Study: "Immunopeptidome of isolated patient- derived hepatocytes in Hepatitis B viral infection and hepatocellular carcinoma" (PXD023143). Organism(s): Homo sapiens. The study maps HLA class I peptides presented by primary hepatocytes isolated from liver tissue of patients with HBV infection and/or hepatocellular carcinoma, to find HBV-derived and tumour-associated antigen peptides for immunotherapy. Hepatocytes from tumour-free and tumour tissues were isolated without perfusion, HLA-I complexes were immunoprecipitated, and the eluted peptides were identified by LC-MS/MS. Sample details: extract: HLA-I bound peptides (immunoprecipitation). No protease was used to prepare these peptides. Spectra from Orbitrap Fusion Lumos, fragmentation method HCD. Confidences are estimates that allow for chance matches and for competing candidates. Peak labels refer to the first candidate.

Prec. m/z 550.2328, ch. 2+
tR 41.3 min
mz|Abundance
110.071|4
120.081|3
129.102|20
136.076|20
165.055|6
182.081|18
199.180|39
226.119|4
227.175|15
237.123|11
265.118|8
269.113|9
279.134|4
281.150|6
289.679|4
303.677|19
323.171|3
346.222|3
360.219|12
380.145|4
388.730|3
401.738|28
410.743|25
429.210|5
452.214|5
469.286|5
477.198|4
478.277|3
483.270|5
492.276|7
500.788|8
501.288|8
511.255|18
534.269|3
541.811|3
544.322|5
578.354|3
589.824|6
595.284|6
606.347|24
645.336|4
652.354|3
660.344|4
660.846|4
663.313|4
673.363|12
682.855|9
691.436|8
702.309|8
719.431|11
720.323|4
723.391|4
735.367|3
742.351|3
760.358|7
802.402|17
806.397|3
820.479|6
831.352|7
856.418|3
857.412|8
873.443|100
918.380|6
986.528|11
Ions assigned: 182.08 (y1 +Y), 269.11 (y2 +S), 720.32 (y6), 265.12 (b2 +YT), 380.15 (b3 +D), 477.20 (b4 +P), 702.31 (b6 +PQ), 831.35 (b7 +E), 918.38 (b8 +S), 237.12 (a2), 136.08 (imm Y)
Top hit: YTDPPQESY (99%)
Mods: none | Precursor mass error: +0.4 ppm | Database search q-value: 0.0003 | Source protein: Cell adhesion molecule 1 (CADM1, Q9BY67) | Position in protein: 127-135 | Organism: Homo sapiens | Observed mass: 1098.451 Da | Order taken from the database: Y1-T2, P5-Q6
Looks chimeric with: RLAQHITYV (2+), giving 281.15 (y2), 469.29 (b4), 606.35 (b5), 719.43 (b6), 820.48 (b7)